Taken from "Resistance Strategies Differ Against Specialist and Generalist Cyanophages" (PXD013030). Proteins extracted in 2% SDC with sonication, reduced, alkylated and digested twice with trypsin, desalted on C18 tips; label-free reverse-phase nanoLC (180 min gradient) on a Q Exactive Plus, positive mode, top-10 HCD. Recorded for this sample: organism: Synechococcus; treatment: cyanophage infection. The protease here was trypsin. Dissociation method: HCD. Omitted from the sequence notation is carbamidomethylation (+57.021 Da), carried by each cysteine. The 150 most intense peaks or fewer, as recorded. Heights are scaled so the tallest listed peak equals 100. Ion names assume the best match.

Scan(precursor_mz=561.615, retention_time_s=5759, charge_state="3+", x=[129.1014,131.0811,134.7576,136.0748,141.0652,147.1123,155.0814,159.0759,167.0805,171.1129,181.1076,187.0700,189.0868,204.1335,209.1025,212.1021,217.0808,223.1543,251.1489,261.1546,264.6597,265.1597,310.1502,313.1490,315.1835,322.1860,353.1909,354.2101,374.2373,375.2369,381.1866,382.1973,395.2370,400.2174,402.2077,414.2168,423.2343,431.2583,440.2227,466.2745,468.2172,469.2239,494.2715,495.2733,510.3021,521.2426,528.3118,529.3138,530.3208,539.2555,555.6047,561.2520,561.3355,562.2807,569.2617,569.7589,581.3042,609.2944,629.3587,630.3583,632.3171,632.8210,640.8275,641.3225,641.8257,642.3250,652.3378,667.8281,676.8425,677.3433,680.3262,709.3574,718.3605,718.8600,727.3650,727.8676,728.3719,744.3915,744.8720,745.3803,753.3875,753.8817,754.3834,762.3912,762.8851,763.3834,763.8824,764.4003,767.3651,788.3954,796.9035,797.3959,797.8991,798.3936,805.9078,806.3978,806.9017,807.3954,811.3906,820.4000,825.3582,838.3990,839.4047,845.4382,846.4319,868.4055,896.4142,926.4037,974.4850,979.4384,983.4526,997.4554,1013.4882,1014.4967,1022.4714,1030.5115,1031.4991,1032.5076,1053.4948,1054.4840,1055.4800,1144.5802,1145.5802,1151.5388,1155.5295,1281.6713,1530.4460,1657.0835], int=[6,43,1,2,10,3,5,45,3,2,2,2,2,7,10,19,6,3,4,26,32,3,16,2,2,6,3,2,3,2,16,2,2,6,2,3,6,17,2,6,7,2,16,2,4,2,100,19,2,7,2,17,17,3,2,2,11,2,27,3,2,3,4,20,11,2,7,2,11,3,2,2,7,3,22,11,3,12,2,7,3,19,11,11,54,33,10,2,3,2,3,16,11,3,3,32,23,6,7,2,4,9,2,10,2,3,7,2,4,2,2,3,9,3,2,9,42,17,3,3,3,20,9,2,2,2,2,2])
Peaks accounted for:
* 129.1014 = y1-18
* 131.0811 = y3(2+)
* 141.0652 = b2-18
* 147.1123 = y1
* 155.0814 = internal PG
* 159.0759 = b2
* 171.1129 = internal IG
* 181.1076 = internal AH-28
* 187.0700 = internal GE
* 189.0868 = internal TN[Deamidated]-28
* 204.1335 = y2
* 209.1025 = internal AH
* 212.1021 = b3-18
* 217.0808 = internal TN[Deamidated]
* 223.1543 = internal HI-28
* 251.1489 = internal HI
* 261.1546 = y3
* 264.6597 = y6(2+)
* 265.1597 = y6(2+)+i
* 310.1502 = internal TAH
* 313.1490 = b4-18
* 315.1835 = y7(2+)
* 322.1860 = internal AHI
* 374.2373 = y4
* 381.1866 = internal ATAH
* 414.2168 = y9-18(2+)
* 423.2343 = internal TAHI
* 431.2583 = y5
* 521.2426 = b6-18
* 528.3118 = y6
* 529.3138 = y6+i
* 530.3208 = y6+2i
* 539.2555 = b6
* 555.6047 = parent-18(3+)
* 569.2617 = b12-18(2+)
* 569.7589 = b12-18(2+)+i
* 629.3587 = y7
* 630.3583 = y7+i
* 632.3171 = y13-18(2+)
* 632.8210 = y13-18(2+)+i
* 641.3225 = y13(2+)
* 641.8257 = y13(2+)+i
* 642.3250 = y13(2+)+2i
* 652.3378 = b7
* 676.8425 = y14(2+)
* 677.3433 = y14(2+)+i
* 709.3574 = b8
* 718.3605 = y15-18(2+)
* 718.8600 = y15-18(2+)+i
* 727.3650 = y15(2+)
* 727.8676 = y15(2+)+i
* 728.3719 = y15(2+)+2i
* 744.3915 = y8
* 753.8817 = y16-18(2+)
* 754.3834 = y16-18(2+)+i
* 762.8851 = y16(2+)
* 763.3834 = y16(2+)+i
* 763.8824 = y16(2+)+2i
* 797.3959 = y17-18(2+)
* 797.8991 = y17-18(2+)+i
* 798.3936 = y17-18(2+)+2i
* 806.3978 = y17(2+)
* 806.9017 = y17(2+)+i
* 820.4000 = b9-18
* 838.3990 = b9
* 839.4047 = b9+i
* 845.4382 = y9
* 974.4850 = y10
* 1013.4882 = y11-18
* 1014.4967 = y11-18+i
* 1031.4991 = y11
* 1032.5076 = y11+i
* 1054.4840 = b11
* 1055.4800 = b11+i
* 1144.5802 = y12
* 1145.5802 = y12+i
* 1155.5295 = b12
Plausible peptides:
- ASATAHIGETN[Deamidated]TPGLGGK: 99%
PTMs: deamidation on N11 | Elemental formula: C70H115N21O27 | Monoisotopic mass: 1681.8271 Da | Intensity explained: 81% | Cleavages seen: 17 of 17 | Residues the ladder does not order: none